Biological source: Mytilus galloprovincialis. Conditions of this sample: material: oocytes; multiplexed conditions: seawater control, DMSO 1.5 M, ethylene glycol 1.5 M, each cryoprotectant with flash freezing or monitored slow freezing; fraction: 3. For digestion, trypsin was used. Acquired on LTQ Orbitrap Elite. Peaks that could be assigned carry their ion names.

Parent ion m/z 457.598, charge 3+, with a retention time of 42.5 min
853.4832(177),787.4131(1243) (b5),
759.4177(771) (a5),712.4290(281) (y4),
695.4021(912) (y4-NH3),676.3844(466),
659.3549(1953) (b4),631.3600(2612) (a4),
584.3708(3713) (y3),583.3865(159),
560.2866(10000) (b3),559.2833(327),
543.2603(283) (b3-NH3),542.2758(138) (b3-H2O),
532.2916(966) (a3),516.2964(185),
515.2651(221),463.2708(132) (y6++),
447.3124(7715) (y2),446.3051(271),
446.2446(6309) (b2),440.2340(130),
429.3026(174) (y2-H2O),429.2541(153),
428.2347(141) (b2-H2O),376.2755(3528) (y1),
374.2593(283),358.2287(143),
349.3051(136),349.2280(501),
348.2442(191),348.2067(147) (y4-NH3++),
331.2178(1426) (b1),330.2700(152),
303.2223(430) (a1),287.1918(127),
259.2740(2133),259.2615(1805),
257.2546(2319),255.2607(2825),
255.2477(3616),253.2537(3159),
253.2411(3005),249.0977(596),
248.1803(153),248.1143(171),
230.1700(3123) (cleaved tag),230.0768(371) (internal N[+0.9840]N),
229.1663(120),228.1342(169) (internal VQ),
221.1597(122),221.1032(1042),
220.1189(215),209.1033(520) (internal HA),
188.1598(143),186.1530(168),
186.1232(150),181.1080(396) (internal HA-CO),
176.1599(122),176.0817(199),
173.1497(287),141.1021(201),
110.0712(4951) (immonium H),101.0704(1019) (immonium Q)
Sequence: [+229.1629]-TN[+0.9840]NVQHAK[+229.1629]
Chance of being right: 0.99
Competing matches: none close
Modifications: a TMT 6/10/11-plex tag on the N-terminus, deamidation on N2 and a TMT 6/10/11-plex tag on K8
Matched intensity: 67%
Bond coverage: 7 of 7
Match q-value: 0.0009
From protein: Solute carrier family 3 (Neutral and basic amino acid transporter), member 1 (MGAL_10B091771, A0A8B6HKA7)
Protein positions: 540-547
Stretches of unproven order: none